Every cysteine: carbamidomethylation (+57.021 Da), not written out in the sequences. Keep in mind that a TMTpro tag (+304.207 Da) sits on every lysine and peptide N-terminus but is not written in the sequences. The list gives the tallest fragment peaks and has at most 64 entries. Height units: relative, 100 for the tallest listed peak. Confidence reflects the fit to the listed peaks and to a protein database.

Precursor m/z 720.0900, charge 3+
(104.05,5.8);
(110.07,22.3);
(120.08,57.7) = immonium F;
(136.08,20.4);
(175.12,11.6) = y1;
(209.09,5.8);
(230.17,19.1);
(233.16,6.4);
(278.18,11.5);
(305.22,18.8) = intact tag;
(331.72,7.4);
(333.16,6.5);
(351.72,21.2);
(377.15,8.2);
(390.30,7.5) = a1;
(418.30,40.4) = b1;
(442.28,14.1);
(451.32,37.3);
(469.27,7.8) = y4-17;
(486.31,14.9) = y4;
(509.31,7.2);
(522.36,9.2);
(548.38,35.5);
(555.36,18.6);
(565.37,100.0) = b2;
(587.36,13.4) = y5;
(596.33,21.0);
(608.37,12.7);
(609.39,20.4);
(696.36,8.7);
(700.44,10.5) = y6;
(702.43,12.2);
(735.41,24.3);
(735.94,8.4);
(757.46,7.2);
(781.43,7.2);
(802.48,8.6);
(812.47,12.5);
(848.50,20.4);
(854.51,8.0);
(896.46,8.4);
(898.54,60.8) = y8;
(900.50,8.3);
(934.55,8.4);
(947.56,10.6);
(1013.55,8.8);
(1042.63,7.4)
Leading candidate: LFPPSSLVDPTLTPLTR - 0.99
PTMs: only the fixed ones
Mass error: +5.2 ppm
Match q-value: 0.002
Neutral mass: 2157.248 Da
Order taken from the database: P3-D9, P10-T11, P14-T16

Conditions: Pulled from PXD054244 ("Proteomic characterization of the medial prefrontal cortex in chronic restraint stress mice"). Sample source (organism): Mus musculus. The sample: material: medial prefrontal cortex. Proteolysis was carried out with trypsin. Recorded on Orbitrap Fusion Lumos.